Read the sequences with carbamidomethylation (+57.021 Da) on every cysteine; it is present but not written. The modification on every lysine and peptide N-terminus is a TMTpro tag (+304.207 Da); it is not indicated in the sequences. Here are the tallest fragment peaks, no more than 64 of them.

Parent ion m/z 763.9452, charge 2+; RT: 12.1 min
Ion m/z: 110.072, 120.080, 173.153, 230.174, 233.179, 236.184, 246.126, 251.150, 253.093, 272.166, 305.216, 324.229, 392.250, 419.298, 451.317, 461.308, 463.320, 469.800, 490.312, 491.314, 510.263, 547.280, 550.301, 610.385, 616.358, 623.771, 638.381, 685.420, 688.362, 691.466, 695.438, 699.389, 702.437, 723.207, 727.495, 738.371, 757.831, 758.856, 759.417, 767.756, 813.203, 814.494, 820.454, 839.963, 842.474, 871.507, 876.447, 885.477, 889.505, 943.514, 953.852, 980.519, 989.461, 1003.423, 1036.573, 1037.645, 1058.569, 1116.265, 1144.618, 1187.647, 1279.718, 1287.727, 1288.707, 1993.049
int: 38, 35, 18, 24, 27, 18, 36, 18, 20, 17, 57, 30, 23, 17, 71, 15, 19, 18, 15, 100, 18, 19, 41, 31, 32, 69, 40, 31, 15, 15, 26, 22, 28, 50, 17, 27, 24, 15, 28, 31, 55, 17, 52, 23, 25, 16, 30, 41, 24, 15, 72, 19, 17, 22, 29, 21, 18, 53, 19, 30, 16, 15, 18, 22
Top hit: SVFGFSFK
Certainty: 95%
Mods: only the fixed ones
Formula: C62[13C]14H113N11[15N]4O17
Theoretical neutral mass: 1525.8790 Da
Error: -2.1 ppm
Matched intensity: 28%
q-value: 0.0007
Species: Homo sapiens
Neutral mass: 1525.876 Da
Annotation:
* 451.317 = y1 +K
* 685.420 = y3 +SF
* 889.505 = y5 +GF
* 1036.573 = y6 +F
* 392.250 = b1 +S
* 491.314 = b2 +V
* 638.381 = b3 +F
* 842.474 = b5 +GF
* 871.507 = y5-H2O
* 1058.569 = b7-H2O
* 463.320 = a2
* 610.385 = a3
* 120.080 = immonium F
* 305.216 = cleaved tag

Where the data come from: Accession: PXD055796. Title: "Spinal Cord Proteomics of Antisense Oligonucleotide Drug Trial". Material from Homo sapiens was analysed. Experimental condition: run type: fraction series; material: spinal cord tissue; extract: high-pH reversed-phase peptide fraction; fraction: 49. Proteolysis was carried out with trypsin. Fragment spectra were generated by HCD and measured on Orbitrap Astral.